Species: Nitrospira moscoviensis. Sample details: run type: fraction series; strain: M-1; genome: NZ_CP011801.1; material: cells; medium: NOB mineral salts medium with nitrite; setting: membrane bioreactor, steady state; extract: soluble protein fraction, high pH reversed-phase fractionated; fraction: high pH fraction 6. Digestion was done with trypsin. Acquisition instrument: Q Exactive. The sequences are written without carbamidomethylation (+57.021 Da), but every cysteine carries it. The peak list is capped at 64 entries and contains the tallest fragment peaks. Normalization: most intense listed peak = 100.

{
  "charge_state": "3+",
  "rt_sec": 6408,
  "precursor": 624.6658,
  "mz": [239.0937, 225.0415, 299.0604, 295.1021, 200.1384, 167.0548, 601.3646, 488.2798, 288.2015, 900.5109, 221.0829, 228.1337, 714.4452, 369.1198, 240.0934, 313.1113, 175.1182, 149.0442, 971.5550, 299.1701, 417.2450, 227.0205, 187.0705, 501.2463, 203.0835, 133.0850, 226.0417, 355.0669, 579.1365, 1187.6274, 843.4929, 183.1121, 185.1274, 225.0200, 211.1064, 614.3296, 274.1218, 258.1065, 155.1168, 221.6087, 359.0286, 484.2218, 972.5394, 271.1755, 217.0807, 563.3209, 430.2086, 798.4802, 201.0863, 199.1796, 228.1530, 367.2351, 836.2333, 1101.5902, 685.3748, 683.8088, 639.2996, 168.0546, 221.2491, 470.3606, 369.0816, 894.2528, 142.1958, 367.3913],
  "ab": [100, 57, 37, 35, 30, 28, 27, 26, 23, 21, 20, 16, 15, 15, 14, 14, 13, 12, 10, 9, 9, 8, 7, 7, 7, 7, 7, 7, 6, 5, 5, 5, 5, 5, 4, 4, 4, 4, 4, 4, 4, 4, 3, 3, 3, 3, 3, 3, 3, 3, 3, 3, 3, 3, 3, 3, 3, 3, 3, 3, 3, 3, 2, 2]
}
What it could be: {"NLAMALASEAGELLAELR": "99%"}
Molecular formula: C80H138N22O27S; Precursor error: -3.6 ppm; Matched intensity: 35%; Bonds covered: 15 of 17; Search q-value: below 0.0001; Protein match: MazG nucleotide pyrophosphohydrolase (NITMOv2_3338, A0A0K2GFK4); Order taken from the database: N1-L2, S8-E9
Marked peaks:
ion	m/z
y1	175.1182
a2	200.1384
b2-NH3	211.1064
b2	228.1337
EAG internal	258.1065
a3	271.1755
AMA internal	274.1218
y2	288.2015
b3	299.1701
y3	417.2450
b4	430.2086
b5-NH3	484.2218
y4	488.2798
b5	501.2463
y5	601.3646
b6	614.3296
b7	685.3748
y6	714.4452
y7	843.4929
y8	900.5109
y9	971.5550
y11	1187.6274